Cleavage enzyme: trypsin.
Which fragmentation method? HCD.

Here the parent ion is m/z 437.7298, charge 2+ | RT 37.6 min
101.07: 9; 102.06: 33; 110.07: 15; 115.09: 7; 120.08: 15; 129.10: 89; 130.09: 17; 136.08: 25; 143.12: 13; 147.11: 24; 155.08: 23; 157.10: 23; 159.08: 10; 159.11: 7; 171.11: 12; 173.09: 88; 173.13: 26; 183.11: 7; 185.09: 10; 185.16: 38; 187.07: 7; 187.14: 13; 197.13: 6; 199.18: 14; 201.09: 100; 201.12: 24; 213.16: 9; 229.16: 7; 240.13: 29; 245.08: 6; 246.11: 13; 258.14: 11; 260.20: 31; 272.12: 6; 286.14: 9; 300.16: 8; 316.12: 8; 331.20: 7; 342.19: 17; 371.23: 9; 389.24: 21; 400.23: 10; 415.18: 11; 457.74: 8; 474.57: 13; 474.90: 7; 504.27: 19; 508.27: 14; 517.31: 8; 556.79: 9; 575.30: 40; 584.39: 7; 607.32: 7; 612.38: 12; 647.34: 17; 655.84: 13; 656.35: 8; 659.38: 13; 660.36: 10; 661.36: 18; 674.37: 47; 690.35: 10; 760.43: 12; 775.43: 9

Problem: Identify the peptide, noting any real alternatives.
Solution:
* AEVADEKL, 99%

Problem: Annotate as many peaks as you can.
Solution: 201.09 -> b2 | 173.09 -> a2 | 674.37 -> y6 | 575.30 -> y5 | 102.06 -> imm. E | 260.20 -> y2 | 389.24 -> y3 | 504.27 -> y4 | 415.18 -> int. EVAD | 371.23 -> y3-H2O | 286.14 -> int. VAD | 300.16 -> b3 | 316.12 -> int. ADE

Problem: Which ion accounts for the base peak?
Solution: Identity of m/z 201.09: b2 - the first 2 residues (AE), charge 1+.